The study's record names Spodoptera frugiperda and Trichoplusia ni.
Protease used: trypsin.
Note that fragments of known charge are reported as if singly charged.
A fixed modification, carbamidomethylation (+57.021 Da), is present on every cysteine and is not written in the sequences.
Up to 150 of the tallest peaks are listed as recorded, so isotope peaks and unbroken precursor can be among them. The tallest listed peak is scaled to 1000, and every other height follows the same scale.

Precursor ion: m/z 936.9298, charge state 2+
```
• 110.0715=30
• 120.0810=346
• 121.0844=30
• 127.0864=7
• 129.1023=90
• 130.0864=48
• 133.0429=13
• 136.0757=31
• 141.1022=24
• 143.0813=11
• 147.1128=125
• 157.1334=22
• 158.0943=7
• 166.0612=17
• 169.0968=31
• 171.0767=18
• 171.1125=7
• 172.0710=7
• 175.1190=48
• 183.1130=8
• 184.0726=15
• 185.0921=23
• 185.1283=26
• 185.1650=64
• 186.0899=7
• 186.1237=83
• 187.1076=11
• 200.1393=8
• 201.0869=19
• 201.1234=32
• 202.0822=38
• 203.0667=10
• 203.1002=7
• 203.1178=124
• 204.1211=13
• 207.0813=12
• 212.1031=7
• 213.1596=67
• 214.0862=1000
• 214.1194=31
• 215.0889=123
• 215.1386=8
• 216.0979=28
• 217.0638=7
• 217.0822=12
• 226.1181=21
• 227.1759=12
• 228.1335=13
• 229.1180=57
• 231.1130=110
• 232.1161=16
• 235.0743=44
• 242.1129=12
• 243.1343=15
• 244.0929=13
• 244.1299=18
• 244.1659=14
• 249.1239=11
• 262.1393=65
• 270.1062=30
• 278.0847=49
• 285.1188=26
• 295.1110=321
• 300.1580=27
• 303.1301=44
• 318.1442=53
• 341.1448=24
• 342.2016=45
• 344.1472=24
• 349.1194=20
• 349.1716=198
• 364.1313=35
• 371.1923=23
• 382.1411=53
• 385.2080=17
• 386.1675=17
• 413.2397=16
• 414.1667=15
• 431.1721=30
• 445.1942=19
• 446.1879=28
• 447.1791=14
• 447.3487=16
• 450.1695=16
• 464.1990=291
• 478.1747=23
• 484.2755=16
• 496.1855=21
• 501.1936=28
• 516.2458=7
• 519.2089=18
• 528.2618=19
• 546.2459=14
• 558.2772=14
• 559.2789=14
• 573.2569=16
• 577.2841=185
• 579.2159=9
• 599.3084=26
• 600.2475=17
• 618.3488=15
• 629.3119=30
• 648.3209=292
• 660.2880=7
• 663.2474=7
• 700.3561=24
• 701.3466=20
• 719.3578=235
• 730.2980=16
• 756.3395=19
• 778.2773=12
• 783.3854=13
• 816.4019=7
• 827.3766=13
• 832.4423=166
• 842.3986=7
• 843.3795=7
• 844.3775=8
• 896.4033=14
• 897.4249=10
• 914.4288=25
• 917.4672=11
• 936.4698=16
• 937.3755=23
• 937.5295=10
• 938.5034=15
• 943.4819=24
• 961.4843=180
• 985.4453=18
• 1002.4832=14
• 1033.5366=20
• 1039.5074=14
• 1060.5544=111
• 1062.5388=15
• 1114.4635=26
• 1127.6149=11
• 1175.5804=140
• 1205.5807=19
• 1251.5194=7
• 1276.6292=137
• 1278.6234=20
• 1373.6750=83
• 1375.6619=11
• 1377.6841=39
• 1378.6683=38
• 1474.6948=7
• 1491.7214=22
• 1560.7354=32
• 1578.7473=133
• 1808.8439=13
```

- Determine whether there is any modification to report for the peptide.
  Yes, the peptide has oxidation on M2.

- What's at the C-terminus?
  Lysine (K).

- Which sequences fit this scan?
  FM[Oxidation]SNTTDVELAAIDSDK
Match confidence: 99%

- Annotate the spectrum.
  147.1128 → y1
262.1393 → y2
349.1716 → y3
464.1990 → y4
577.2841 → y5
648.3209 → y6
719.3578 → y7
832.4423 → y8
961.4843 → y9
1060.5544 → y10
1175.5804 → y11
1276.6292 → y12
1377.6841 → y13
1491.7214 → y14
1578.7473 → y15
295.1110 → b2
382.1411 → b3
496.1855 → b4
129.1023 → y1-H2O
130.0864 → y1-NH3
244.1299 → y2-H2O
446.1879 → y4-H2O
701.3466 → y7-H2O
943.4819 → y9-H2O
1474.6948 → y14-NH3
1560.7354 → y15-H2O
231.1130 → b2-CH4SO
318.1442 → b3-CH4SO
364.1313 → b3-H2O
478.1747 → b4-H2O
143.0813 → int AA
157.1334 → int LA-CO
184.0726 → int SN-H2O
185.1283 → int LA
201.1234 → int VE-CO
202.0822 → int SN
203.0667 → int DS
207.0813 → int M[Oxidation]S-CO
215.1386 → int EL-CO
216.0979 → int NT
217.0638 → int M[Oxidation]S-H2O
217.0822 → int TD
229.1180 → int VE
235.0743 → int M[Oxidation]S
243.1343 → int EL
285.1188 → int SNT-H2O
300.1580 → int AID
303.1301 → int SNT
342.2016 → int VEL
344.1472 → int DVE
349.1194 → int M[Oxidation]SN
371.1923 → int AAID
385.2080 → int ELAA
413.2397 → int VELA
445.1942 → int TDVE
120.0810 → imm(F)
121.0844 → imm(F) 13C
232.1161 → b2-CH4SO 13C

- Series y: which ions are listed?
  y1, y2, y3, y4, y5, y6, y7, y8, y9, y10, y11, y12, y13, y14 and y15.

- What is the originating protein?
  SFRICE_019936 (SFRICE_019936, A0A2H1WSN1, Spodoptera frugiperda), residues 1125 to 1141 (shared; other genes: 1).